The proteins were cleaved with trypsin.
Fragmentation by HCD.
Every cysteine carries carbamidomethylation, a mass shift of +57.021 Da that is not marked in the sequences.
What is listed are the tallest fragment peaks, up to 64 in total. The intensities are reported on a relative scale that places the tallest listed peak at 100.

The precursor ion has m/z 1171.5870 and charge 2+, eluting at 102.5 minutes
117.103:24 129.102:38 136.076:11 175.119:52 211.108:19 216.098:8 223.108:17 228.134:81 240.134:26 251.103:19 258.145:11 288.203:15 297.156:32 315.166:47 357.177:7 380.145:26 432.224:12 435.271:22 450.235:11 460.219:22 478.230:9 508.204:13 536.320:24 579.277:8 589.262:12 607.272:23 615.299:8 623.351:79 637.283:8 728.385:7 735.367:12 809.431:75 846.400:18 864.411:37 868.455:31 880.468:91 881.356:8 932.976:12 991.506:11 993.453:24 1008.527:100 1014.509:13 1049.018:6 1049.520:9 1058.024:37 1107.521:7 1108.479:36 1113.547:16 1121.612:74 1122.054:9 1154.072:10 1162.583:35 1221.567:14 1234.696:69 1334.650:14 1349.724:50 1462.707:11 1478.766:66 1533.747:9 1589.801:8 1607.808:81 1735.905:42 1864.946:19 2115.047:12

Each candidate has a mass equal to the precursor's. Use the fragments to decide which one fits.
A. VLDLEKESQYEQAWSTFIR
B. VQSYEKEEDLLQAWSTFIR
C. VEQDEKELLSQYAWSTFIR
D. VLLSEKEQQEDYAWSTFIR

Option: B; peptide: VQSYEKEEDLLQAWSTFIR.

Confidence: 99%
Peak assignments: 175.12 is y1 +R; 288.20 is y2 +I; 435.27 is y3 +F; 536.32 is y4 +T; 623.35 is y5 +S; 809.43 is y6 +W; 880.47 is y7 +A; 1008.53 is y8 +Q; 1121.61 is y9 +L; 1234.70 is y10 +L; 1349.72 is y11 +D; 1478.77 is y12 +E; 1607.81 is y13 +E; 1735.91 is y14 +K; 868.46 is y14 2+; 1864.95 is y15 +E; 932.98 is y15 2+; 1014.51 is y16 2+ +Y; 2115.05 is y17 +S; 1058.02 is y17 2+; 1122.05 is y18 2+ +Q; 228.13 is b2 +VQ; 315.17 is b3 +S; 478.23 is b4 +Y; 607.27 is b5 +E; 735.37 is b6 +K; 864.41 is b7 +E; 993.45 is b8 +E; 1108.48 is b9 +D; 1221.57 is b10 +L; 1334.65 is b11 +L; 1462.71 is b12 +Q; 1533.75 is b13 +A; 991.51 is y8-NH3; 1589.80 is y13-H2O; 1049.02 is y17-H2O 2+; 1049.52 is y17-NH3 2+; 1113.55 is y18-NH3 2+; 211.11 is b2-NH3; 297.16 is b3-H2O; 460.22 is b4-H2O; 589.26 is b5-H2O; 846.40 is b7-H2O; 450.24 is a4; 579.28 is a5; 1162.58 is prec-H2O 2+; 216.10 is int. QS; 223.11 is int. SY-CO; 240.13 is int. EK-H2O; 251.10 is int. SY; 258.15 is int. EK; 380.15 is int. SYE; 508.20 is int. QSYE; 136.08 is imm(Y)